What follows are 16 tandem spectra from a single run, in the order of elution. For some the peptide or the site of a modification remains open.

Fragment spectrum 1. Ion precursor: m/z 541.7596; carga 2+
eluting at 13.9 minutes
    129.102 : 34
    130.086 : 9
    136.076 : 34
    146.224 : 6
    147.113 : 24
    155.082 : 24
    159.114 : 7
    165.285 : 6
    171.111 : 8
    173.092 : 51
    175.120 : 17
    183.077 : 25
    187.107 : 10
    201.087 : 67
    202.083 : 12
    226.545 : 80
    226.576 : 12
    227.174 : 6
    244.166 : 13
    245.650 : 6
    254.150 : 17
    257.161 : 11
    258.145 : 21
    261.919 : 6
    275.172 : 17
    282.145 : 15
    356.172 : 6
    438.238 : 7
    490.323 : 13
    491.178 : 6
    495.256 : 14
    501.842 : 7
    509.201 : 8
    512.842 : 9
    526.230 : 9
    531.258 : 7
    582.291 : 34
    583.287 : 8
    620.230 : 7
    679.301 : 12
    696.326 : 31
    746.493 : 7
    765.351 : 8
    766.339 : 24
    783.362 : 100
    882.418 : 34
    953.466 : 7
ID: EAVSNSGYQK 0.99
Mods: none | Matched intensity: 69% | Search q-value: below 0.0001 | From protein: FAD:protein FMN transferase (Ferpe_1092, H9UCF4) | Termini: one end was not made by the enzyme | Order not shown by the fragments: none
Annotation: 783.362 (y7), 201.087 (b2), 173.092 (a2), 882.418 (y8), 129.102 (y1-H2O), 582.291 (y5), 136.076 (imm. Y), 696.326 (y6), 183.077 (b2-H2O), 147.113 (y1), 766.339 (y7-NH3), 258.145 (y2-NH3), 275.172 (y2), 282.145 (b3-H2O), 495.256 (y4), 202.083 (int(SN)), 679.301 (y6-NH3), 257.161 (y2-H2O), 187.107 (int(VS)), 130.086 (y1-NH3), 765.351 (y7-H2O), 171.111 (int(AV)), 953.466 (y9), 438.238 (y3), 159.114 (int(VS-CO))

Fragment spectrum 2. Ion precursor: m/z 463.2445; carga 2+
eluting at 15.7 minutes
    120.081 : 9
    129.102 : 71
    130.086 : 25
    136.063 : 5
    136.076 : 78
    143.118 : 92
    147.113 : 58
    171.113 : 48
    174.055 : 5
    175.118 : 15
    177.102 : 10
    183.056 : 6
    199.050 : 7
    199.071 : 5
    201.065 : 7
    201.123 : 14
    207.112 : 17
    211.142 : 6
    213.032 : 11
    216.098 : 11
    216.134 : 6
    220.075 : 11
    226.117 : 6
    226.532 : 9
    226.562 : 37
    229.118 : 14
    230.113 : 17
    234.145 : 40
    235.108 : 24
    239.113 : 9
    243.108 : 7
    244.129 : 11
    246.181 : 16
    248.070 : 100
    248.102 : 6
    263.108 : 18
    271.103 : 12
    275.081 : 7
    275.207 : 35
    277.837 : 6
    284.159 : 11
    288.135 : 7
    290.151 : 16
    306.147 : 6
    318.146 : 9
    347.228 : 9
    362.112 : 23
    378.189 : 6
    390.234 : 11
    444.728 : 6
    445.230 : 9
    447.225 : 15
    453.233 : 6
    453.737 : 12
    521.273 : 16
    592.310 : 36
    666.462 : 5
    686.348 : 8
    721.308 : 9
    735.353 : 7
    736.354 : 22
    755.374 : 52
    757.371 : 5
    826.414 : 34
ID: VAYAMDKK 0.99
Mods: none | Matched intensity: 46% | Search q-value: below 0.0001 | From protein: ABC-type dipeptide transport system, periplasmic component (Ferpe_1837, H9UEE5) | Termini: one end was not made by the enzyme | Order not shown by the fragments: none
Annotation: 143.118 (a2), 136.076 (imm. Y), 129.102 (y1-H2O), 147.113 (y1), 755.374 (y6), 171.113 (b2), 592.310 (y5), 275.207 (y2), 826.414 (y7), 130.086 (y1-NH3), 521.273 (y4), 390.234 (y3), 378.189 (y6^2+)

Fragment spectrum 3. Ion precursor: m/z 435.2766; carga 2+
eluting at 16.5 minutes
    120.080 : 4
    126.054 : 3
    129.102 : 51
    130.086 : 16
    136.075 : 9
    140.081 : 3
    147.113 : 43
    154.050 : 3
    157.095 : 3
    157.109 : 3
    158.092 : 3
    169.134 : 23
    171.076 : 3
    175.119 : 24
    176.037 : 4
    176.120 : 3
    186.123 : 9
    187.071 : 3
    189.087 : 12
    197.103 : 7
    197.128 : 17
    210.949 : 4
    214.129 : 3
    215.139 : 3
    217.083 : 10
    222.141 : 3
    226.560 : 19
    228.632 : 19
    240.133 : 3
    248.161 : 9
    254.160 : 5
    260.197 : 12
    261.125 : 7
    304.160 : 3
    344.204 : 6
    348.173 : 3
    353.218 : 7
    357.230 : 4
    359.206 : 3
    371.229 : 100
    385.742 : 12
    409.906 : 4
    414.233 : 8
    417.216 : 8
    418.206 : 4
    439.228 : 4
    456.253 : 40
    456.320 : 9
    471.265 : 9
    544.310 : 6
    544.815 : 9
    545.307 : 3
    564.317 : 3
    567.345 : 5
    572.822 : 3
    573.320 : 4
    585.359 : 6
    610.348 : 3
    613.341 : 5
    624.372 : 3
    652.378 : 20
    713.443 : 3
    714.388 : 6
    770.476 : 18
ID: VGKEPVLK 0.99
Mods: none | Matched intensity: 30% | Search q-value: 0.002 | From protein: ABC-type dipeptide/oligopeptide/nickel transport system, permease component (Ferpe_0613, H9UB50) | Termini: one end was not made by the enzyme | Order not shown by the fragments: P5-V6
Annotation: 129.102 (a2), 147.113 (y1), 770.476 (y7), 130.086 (y1-NH3), 385.742 (y7^2+), 260.197 (y2), 456.320 (y4), 414.233 (b4), 353.218 (b7-H2O^2+), 585.359 (y5), 567.345 (y5-H2O), 357.230 (y6^2+), 610.348 (b6), 157.095 (b2)

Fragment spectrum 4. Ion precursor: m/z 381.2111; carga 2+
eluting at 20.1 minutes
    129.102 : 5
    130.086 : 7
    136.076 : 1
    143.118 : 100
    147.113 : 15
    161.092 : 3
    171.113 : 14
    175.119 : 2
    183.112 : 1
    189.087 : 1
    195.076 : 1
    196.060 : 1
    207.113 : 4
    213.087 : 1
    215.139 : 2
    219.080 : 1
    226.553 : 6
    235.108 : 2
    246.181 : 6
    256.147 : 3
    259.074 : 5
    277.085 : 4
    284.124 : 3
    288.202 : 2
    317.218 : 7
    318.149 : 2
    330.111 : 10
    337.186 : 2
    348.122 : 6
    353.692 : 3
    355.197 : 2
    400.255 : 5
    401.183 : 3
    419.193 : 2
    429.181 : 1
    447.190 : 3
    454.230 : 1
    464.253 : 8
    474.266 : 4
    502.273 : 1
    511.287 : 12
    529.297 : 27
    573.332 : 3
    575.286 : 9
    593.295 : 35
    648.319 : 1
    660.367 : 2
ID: TSVGEIR 0.75; or anything else 0.25
Annotation: 474.266 (y4), 161.092 (a2), 573.332 (y5), 288.202 (y2), 660.367 (y6), 175.119 (y1), 189.087 (b2)

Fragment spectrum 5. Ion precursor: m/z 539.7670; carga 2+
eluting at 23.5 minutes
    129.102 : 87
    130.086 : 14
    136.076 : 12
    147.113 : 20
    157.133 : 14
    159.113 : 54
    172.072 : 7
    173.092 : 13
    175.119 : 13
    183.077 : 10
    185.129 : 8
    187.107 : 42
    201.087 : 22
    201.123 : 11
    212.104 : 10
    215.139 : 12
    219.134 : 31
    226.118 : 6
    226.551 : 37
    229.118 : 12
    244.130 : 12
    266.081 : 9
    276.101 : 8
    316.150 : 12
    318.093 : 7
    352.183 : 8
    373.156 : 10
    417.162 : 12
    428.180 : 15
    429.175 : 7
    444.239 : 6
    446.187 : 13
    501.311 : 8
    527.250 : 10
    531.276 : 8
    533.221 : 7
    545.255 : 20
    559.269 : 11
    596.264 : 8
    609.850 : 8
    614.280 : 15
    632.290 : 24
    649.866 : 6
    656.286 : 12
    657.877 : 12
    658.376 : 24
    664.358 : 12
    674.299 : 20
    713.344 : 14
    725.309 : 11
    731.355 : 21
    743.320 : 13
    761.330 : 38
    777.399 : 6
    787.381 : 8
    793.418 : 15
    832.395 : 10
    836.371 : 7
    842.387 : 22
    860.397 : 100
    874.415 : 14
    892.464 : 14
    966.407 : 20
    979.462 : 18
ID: VSDDKSVEIS 0.99
Mods: none | Matched intensity: 41% | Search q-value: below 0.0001 | From protein: 2-oxoacid:ferredoxin oxidoreductase, beta subunit (Ferpe_1200, H9UCP5) | Termini: one end was not made by the enzyme | Order not shown by the fragments: I9-S10
Annotation: 860.397 (b8), 159.113 (a2), 187.107 (b2), 219.134 (y2), 632.290 (b6), 842.387 (b8-H2O), 731.355 (b7), 545.255 (b5), 979.462 (y9), 614.280 (b6-H2O), 874.415 (y8-H2O), 713.344 (b7-H2O), 446.187 (int(SDDK)), 417.162 (b4), 316.150 (int(SVE)), 201.123 (y2-H2O), 527.250 (b5-H2O), 318.093 (int(SDD)), 777.399 (y7)

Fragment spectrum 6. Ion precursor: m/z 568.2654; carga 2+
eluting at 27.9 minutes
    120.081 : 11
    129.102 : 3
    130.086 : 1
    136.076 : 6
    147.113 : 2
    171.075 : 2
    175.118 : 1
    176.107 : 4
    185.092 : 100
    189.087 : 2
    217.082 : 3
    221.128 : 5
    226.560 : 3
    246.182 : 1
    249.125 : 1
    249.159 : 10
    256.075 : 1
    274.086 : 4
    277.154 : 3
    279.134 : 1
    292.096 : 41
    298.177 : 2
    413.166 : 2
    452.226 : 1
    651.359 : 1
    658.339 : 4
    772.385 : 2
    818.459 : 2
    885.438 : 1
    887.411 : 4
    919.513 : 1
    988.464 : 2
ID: FTDNPDEAVK 0.90
Mods: none | Matched intensity: 16% | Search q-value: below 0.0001 | From protein: Ornithine carbamoyltransferase (argF, H9UC34) | Termini: one end was not made by the enzyme | Order not shown by the fragments: P5-A8
Annotation: 120.081 (imm. F), 221.128 (a2), 658.339 (y6), 887.411 (y8), 129.102 (y1-H2O), 147.113 (y1), 772.385 (y7), 988.464 (y9), 249.125 (b2), 246.182 (y2), 130.086 (y1-NH3)

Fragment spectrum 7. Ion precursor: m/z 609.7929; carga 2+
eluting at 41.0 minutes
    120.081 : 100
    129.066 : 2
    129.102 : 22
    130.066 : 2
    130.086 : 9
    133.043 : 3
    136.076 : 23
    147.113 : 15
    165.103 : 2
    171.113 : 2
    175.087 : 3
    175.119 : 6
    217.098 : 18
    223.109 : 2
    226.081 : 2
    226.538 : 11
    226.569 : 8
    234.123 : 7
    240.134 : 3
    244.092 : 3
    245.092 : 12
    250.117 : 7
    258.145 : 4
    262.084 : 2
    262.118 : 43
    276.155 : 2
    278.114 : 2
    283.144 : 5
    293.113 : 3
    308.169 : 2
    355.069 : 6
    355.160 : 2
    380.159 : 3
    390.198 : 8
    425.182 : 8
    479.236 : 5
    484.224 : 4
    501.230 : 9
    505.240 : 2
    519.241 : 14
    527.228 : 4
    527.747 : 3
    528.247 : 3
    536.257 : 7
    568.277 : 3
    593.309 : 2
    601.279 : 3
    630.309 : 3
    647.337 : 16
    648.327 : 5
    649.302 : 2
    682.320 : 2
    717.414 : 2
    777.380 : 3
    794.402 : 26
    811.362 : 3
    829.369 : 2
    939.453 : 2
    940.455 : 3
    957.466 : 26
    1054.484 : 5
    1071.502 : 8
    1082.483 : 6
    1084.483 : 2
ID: FNYFKENEK 0.99
Mods: none | Matched intensity: 76% | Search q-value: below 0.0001 | From protein: ABC-type dipeptide transport system, periplasmic component (Ferpe_1837, H9UEE5) | Termini: one end was not made by the enzyme | Order not shown by the fragments: none
Annotation: 120.081 (imm. F), 262.118 (b2), 794.402 (y6), 957.466 (y7), 136.076 (imm. Y), 129.102 (y1-H2O), 647.337 (y5), 147.113 (y1), 519.241 (y4), 245.092 (b2-NH3), 130.086 (y1-NH3), 501.230 (y4-H2O), 425.182 (b3), 1071.502 (y8), 390.198 (y3), 536.257 (y8^2+), 250.117 (int(NY-CO)), 234.123 (a2), 479.236 (y7^2+), 1054.484 (y8-NH3), 258.145 (y2-H2O), 601.279 (p-NH3^2+), 528.247 (y8-NH3^2+ M+1), 630.309 (y5-NH3), 527.747 (y8-NH3^2+), 244.092 (int(EN)), 777.380 (y6-NH3), 568.277 (int(YFKE)), 278.114 (int(NY)), 939.453 (y7-H2O), 276.155 (y2), 226.081 (int(EN-H2O))

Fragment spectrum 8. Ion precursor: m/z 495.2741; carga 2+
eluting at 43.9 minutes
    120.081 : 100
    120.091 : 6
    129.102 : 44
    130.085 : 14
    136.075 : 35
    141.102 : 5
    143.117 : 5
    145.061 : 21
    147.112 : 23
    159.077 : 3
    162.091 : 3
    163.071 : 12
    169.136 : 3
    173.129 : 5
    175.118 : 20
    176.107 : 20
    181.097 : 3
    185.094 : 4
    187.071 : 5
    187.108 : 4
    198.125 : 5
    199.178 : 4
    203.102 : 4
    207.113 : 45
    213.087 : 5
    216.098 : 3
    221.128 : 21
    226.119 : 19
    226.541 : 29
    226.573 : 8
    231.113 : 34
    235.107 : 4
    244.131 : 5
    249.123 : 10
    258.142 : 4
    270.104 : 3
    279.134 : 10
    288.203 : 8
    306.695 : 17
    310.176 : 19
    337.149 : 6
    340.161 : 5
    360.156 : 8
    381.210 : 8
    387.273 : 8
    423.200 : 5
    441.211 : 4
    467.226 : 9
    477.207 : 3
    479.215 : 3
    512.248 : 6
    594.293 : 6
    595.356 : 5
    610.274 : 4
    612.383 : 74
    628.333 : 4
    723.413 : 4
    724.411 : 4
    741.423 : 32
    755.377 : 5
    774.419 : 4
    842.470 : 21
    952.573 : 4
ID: FTEPQVIR 0.99
Mods: none | Matched intensity: 47% | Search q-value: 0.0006 | From protein: Uncharacterized protein (Ferpe_1333, H9UD17) | Termini: one end was not made by the enzyme | Order not shown by the fragments: P4-Q5
Annotation: 120.081 (imm. F), 612.383 (y5), 231.113 (b2-H2O), 741.423 (y6), 842.470 (y7), 221.128 (a2), 175.118 (y1), 226.119 (int(PQ)), 306.695 (y5^2+), 249.123 (b2), 288.203 (y2), 360.156 (b3-H2O), 387.273 (y3), 198.125 (int(PQ-CO)), 595.356 (y5-NH3), 723.413 (y6-H2O)

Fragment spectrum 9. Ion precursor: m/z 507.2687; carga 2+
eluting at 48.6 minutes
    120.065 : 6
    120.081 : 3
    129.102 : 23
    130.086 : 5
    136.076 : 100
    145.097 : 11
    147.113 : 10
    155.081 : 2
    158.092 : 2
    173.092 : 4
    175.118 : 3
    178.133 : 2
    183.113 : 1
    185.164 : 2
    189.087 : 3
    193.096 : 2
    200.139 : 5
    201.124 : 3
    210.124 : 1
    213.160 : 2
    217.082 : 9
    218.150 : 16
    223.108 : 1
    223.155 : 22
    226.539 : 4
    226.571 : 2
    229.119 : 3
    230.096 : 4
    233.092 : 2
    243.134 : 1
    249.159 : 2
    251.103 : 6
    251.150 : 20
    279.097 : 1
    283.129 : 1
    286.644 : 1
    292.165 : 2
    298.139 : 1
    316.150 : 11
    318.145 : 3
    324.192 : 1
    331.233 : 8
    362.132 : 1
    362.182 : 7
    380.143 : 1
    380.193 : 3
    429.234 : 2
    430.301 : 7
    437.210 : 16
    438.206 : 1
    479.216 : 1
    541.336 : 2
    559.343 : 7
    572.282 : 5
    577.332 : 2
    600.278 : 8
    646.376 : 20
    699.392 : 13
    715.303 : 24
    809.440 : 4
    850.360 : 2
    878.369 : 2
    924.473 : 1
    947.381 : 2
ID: TAYKIPGYT 0.50; or anything else 0.50
Annotation: 136.076 (imm. Y), 145.097 (a2), 120.065 (y1), 173.092 (b2), 318.145 (b3-H2O), 155.081 (b2-H2O), 577.332 (b5), 283.129 (y2)

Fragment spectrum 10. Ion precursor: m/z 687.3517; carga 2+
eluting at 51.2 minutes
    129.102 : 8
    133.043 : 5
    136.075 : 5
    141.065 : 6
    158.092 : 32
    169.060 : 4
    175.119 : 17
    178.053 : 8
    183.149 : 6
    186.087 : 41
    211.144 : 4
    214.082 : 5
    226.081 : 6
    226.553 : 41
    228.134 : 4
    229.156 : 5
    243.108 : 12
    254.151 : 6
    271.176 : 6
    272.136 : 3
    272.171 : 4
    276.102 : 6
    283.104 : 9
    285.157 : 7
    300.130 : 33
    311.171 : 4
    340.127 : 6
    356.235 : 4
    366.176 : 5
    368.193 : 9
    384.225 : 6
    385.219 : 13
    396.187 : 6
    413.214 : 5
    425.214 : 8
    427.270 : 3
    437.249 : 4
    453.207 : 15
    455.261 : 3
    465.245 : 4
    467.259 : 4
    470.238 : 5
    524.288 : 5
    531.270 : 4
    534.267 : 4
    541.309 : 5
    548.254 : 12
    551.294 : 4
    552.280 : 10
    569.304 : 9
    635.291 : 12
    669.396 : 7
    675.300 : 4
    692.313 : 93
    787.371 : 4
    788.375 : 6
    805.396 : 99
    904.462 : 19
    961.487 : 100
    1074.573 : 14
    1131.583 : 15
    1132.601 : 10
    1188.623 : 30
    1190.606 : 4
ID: NAGGLGVIGSGAMNR 0.99
Mods: none | Matched intensity: 75% | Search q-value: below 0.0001 | From protein: Enoyl-(Acyl-carrier-protein) reductase II (Ferpe_0889, H9UBV8) | Termini: one end was not made by the enzyme | Order not shown by the fragments: N1-A2, G11-N14
Annotation: 961.487 (y10), 805.396 (y8), 692.313 (y7), 186.087 (b2), 300.130 (b4), 158.092 (a2), 1188.623 (y13), 904.462 (y9), 175.119 (y1), 1131.583 (y12), 453.207 (b6-NH3), 1074.573 (y11), 385.219 (a5), 635.291 (y6), 243.108 (b3), 548.254 (y5), 552.280 (b7-NH3), 569.304 (b7), 283.104 (b4-NH3), 285.157 (int(GGLG)), 788.375 (y8-NH3), 226.081 (b3-NH3), 396.187 (b5-NH3), 470.238 (b6), 541.309 (a7), 413.214 (b5), 551.294 (b7-H2O), 228.134 (int(GGL)), 169.060 (b2-NH3), 272.136 (y2-NH3)

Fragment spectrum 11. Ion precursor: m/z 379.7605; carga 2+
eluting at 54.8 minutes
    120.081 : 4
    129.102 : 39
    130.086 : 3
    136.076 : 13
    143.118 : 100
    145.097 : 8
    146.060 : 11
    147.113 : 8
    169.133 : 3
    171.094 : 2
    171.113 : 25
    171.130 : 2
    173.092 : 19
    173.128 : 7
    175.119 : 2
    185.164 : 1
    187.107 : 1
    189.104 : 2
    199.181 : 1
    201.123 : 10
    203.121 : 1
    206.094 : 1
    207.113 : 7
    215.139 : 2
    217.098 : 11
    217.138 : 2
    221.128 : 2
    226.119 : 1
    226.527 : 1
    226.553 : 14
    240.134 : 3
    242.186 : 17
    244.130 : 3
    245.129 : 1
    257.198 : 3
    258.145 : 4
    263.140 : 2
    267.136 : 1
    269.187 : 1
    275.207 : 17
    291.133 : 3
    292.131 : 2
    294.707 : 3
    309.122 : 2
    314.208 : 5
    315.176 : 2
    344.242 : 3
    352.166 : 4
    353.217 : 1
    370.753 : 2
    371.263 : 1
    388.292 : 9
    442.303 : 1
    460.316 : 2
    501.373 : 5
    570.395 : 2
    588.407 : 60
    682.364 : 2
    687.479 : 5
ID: AVSLLKK 0.99
Mods: none | Matched intensity: 71% | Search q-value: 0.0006 | From protein: ABC-type dipeptide transport system, periplasmic component (Ferpe_1462, H9UDD8) | Termini: one end was not made by the enzyme | Order not shown by the fragments: none
Annotation: 143.118 (a2), 588.407 (y5), 129.102 (y1-H2O), 171.113 (b2), 275.207 (y2), 242.186 (int(LK)), 201.123 (int(SL)), 388.292 (y3), 147.113 (y1), 173.128 (int(SL-CO)), 314.208 (int(SLL)), 687.479 (y6), 501.373 (y4), 258.145 (b3), 130.086 (y1-NH3), 344.242 (y6^2+), 294.707 (y5^2+), 257.198 (y2-H2O), 240.134 (b3-H2O), 370.753 (p-H2O^2+), 570.395 (y5-H2O), 442.303 (int(SLLK)), 187.107 (int(VS)), 353.217 (b4-H2O), 371.263 (y3-NH3)

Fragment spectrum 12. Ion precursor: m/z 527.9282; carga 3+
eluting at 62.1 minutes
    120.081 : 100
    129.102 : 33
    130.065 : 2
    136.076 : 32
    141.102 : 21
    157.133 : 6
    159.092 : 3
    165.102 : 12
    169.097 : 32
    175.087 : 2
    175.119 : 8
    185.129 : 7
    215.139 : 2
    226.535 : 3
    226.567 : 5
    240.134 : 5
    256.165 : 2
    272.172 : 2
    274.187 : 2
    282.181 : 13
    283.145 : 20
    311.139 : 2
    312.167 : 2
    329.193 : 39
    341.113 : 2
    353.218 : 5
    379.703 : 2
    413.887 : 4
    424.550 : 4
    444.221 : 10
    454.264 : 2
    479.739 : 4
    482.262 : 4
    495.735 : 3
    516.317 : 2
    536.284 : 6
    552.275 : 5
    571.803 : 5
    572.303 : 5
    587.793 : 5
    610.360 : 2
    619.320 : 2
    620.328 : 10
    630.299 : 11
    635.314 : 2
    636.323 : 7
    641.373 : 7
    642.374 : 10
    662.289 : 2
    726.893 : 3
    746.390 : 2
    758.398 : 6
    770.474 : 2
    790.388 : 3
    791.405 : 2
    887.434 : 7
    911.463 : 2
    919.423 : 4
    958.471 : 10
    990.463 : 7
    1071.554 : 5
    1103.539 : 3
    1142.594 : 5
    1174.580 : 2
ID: none found

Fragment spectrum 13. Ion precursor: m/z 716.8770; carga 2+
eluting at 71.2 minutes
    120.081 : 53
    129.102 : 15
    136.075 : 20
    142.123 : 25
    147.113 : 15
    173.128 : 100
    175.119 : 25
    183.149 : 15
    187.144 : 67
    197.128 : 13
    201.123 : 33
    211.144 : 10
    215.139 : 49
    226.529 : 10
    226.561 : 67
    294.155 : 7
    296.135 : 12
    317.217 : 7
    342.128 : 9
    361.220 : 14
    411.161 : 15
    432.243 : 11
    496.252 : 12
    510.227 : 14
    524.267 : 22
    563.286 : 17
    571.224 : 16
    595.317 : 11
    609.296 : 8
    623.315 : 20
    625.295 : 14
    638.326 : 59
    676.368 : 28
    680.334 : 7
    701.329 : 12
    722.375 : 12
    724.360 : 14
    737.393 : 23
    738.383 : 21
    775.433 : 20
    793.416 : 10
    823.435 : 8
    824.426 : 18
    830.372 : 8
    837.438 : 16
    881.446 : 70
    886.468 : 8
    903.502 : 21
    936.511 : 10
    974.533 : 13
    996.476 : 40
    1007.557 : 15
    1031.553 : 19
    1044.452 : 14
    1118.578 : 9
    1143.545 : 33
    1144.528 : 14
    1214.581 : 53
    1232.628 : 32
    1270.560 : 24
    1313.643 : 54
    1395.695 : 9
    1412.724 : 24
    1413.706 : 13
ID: SLGGSGAQVLMDAVK 0.99
Mods: none | Matched intensity: 24% | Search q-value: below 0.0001 | From protein: Subtilisin-like serine protease (Ferpe_1165, H9UCM0) | Termini: one end was not made by the enzyme | Order not shown by the fragments: S1-L2, A13-V14
Annotation: 173.128 (a2), 201.123 (b2), 1232.628 (y13), 676.368 (y6), 903.502 (y8), 775.433 (y7), 1031.553 (y10), 563.286 (y5), 147.113 (y1), 129.102 (y1-H2O), 974.533 (y9), 432.243 (y4), 1118.578 (y11), 886.468 (y8-NH3), 317.217 (y3)

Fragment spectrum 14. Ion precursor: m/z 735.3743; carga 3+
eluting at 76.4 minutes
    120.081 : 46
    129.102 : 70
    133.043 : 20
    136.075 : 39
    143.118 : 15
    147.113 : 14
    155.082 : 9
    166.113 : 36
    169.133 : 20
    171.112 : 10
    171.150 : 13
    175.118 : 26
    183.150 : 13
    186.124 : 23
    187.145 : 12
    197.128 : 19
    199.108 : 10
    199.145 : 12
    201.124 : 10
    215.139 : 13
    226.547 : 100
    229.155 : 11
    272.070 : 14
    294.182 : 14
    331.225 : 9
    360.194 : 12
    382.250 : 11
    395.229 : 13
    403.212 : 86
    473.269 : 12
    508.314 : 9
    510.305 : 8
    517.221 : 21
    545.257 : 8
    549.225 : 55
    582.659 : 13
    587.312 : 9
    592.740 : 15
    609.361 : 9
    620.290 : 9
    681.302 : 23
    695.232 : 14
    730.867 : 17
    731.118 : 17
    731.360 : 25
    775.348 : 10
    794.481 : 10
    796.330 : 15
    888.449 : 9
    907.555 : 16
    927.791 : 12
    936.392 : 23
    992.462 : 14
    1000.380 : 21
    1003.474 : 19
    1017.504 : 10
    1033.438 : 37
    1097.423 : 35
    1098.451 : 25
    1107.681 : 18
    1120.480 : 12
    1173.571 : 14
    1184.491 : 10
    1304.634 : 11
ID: GKPVPTLTLLSPGM[+15.9949]DYDPMR 0.98
Mods: oxidation on M14 | Matched intensity: 43% | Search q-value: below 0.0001 | From protein: ABC-type dipeptide transport system, periplasmic component (Ferpe_1462, H9UDD8) | Termini: one end was not made by the enzyme | Order not shown by the fragments: G1-K2, P3-V4, P5-T8, G13-M14, Y16-D17, P18-M19
Annotation: 403.212 (y3), 549.225 (y9^2+), 136.075 (imm. Y), 1033.438 (y9-CH4SO), 1097.423 (y9), 175.118 (y1), 681.302 (y5), 936.392 (y8-CH4SO), 186.124 (b2), 1000.380 (y8), 517.221 (y9-CH4SO^2+), 1107.681 (b11), 907.555 (b9), 592.740 (y10^2+), 796.330 (y6), 294.182 (int(PVP)), 695.232 (int(PGM[+15.9949]DYD)), 395.229 (int(PVPT)), 1120.480 (y10-CH4SO), 382.250 (b4), 794.481 (b8), 1184.491 (y10), 508.314 (int(PVPTL)), 609.361 (int(PVPTLT))

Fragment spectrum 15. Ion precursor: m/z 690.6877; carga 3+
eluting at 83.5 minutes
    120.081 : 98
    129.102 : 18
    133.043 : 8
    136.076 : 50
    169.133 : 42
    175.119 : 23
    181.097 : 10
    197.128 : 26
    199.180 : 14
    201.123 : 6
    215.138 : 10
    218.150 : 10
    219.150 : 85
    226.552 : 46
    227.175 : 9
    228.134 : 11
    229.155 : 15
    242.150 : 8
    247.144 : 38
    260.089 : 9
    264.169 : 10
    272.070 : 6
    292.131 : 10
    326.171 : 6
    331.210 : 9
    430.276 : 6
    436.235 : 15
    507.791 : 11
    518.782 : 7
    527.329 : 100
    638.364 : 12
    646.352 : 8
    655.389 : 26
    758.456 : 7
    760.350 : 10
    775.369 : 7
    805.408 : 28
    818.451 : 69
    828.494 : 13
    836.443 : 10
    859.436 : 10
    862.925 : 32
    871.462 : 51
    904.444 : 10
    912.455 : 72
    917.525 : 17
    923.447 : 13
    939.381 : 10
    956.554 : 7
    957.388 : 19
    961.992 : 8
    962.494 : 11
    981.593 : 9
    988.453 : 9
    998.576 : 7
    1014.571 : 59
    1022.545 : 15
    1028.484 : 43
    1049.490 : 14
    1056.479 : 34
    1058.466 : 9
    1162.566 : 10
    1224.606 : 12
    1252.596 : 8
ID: FVVDNC[+57.0215]ISVPVYQPVGVR + a sodium ion in place of a proton (+21.982 Da) (site open) 0.90
From protein: ABC-type dipeptide transport system, periplasmic component (Ferpe_0761, H9UBI5)
Annotation: 527.329 (y5), 120.081 (imm. F), 219.150 (a2), 912.455 (y16^2+), 818.451 (y7), 1014.571 (y9), 136.076 (imm. Y), 1028.484 (a9), 169.133 (int(VP-CO)), 247.144 (b2), 1056.479 (b9), 862.925 (y15^2+), 655.389 (y6), 197.128 (int(VP)), 175.119 (y1), 917.525 (y8), 1224.606 (a11), 638.364 (y6-NH3), 962.494 (y17^2+ M+1), 507.791 (y9^2+), 264.169 (y5^2+), 292.131 (int(YQ)), 331.210 (y3), 133.043 (imm. C(cam)), 1252.596 (b11), 961.992 (y17^2+), 430.276 (y4), 201.123 (int(IS))

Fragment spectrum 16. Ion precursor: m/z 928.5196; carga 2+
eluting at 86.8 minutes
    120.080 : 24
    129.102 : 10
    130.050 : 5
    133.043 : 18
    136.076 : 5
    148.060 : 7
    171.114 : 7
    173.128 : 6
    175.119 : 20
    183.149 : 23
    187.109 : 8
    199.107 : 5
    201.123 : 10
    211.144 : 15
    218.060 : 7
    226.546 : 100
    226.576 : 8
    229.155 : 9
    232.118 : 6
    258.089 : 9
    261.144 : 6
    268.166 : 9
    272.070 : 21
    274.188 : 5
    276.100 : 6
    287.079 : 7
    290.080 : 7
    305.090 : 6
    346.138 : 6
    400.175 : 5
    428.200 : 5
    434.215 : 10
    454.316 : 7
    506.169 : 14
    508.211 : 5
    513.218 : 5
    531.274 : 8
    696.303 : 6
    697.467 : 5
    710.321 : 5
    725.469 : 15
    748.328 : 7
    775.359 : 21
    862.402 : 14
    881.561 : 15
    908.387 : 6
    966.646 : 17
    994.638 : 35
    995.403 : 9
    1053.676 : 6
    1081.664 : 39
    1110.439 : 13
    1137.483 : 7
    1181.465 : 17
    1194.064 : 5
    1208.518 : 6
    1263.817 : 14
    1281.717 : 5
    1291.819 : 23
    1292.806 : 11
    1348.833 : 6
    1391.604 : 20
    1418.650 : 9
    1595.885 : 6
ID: RVVVTGIGVISPIGC[+57.0215]SLE 0.99
Mods: carbamidomethylation on C15 | Matched intensity: 37% | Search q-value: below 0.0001 | From protein: 3-oxoacyl-[acyl-carrier-protein] synthase 2 (Ferpe_0891, H9UBW0) | Termini: one end was not made by the enzyme | Order not shown by the fragments: R1-V4, T5-I7, G8-V9, P12-I13, C15-S16
Annotation: 1081.664 (b11), 994.638 (b10), 1291.819 (b13), 775.359 (y7), 133.043 (imm. C(cam)), 966.646 (a10), 881.561 (b9), 725.469 (b7), 1263.817 (a13), 862.402 (y8), 268.166 (int(PIG)), 287.079 (int(GC[+57.0215]S-H2O)), 454.316 (b4), 148.060 (y1), 261.144 (y2), 1348.833 (b14), 1053.676 (a11), 1595.885 (b16), 305.090 (int(GC[+57.0215]S)), 130.050 (y1-H2O), 508.211 (y4), 428.200 (int(PIGC[+57.0215]))

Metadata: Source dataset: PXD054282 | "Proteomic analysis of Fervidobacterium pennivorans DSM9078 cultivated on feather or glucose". Sample species: Fervidobacterium pennivorans DSM 9078. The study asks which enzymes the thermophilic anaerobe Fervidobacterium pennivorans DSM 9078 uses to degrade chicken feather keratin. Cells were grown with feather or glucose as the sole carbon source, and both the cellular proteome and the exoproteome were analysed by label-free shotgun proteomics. Experimental condition: strain: DSM 9078; genome: CP003260. Digestion was done with trypsin. Acquired on Orbitrap Exploris 480.